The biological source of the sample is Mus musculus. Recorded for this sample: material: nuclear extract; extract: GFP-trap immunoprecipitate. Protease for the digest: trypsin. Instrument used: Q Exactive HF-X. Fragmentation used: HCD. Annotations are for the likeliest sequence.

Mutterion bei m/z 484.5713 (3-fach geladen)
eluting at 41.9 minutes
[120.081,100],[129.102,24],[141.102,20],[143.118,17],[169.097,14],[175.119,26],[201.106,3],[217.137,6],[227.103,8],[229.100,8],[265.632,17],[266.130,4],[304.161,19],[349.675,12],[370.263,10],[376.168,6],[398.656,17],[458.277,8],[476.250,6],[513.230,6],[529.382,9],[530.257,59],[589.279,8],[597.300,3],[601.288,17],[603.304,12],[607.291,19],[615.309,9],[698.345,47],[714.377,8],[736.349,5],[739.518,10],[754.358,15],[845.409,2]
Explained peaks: y1 +R (175.119) | y2 +E (304.161) | y4 +PE (530.257) | y4++ (265.632) | y5 +A (601.288) | y6 +P (698.345) | y6++ (349.675) | y7 +F (845.409) | b4 (476.250) | b5 +M (607.291) | b6 +F (754.358) | y4-NH3 (513.230) | b5-H2O (589.279) | b6-H2O (736.349) | internal-PA-CO (141.102) | internal-PA (169.097) | internal-PM-CO (201.106) | internal-PE (227.103) | internal-PM (229.100) | internal-PMF (376.168) | imm(F) (120.081)
Suggested sequence: KSYPMFPAPEER
Estimated confidence: firm
Elemental formula: C66H98N16O19S | Precursor mass error: +0.4 ppm | Share of listed intensity explained: 75% | Bond coverage: 7 of 11 | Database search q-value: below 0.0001 | From protein: Cleavage and polyadenylation specificity factor subunit 2 (Cpsf2, O35218) | Residues: 459-470 | Species: Mus musculus | Precursor neutral mass: 1450.692 Da | Residues whose order the peaks leave open: K1-P4, P9-E10